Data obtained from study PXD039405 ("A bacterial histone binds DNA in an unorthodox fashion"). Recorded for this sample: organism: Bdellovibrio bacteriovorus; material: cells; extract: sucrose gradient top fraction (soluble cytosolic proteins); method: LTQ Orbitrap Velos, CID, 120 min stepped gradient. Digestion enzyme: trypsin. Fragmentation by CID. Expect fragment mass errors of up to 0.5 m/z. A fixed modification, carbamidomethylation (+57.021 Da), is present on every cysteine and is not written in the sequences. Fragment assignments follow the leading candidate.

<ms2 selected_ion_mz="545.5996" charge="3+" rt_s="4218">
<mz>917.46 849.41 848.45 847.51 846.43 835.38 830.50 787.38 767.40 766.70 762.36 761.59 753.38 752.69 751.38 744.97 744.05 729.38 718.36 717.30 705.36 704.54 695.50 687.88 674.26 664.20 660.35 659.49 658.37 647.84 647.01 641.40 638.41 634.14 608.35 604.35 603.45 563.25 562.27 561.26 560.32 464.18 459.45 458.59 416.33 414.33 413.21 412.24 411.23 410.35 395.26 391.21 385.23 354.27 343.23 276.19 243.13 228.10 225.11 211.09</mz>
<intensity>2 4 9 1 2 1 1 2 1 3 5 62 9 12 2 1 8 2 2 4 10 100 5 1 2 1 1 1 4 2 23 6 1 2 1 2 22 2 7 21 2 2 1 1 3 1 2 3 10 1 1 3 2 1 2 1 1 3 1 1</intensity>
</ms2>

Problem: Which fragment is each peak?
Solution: 751.38 y7; 848.45 y8; 603.45 y11 2+; 647.01 y12 2+; 704.54 y13 2+; 761.59 y14 2+; 228.10 b2; 343.23 b3; 695.50 y13-H2O 2+; 752.69 y14-H2O 2+ or y14-NH3 2+; 849.41 y8 M+1

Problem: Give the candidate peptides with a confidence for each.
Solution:
* INDSYGHPGGDYVLK	confident

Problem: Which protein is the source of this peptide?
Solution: diguanylate cyclase (B9G79_14755, A0A1Z3NB86, Bdellovibrio bacteriovorus), residues 192 to 206.

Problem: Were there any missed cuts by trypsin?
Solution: Zero.

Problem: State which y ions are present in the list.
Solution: y7, y8, y11, y12, y13 and y14.

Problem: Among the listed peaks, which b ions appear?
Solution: b2 and b3.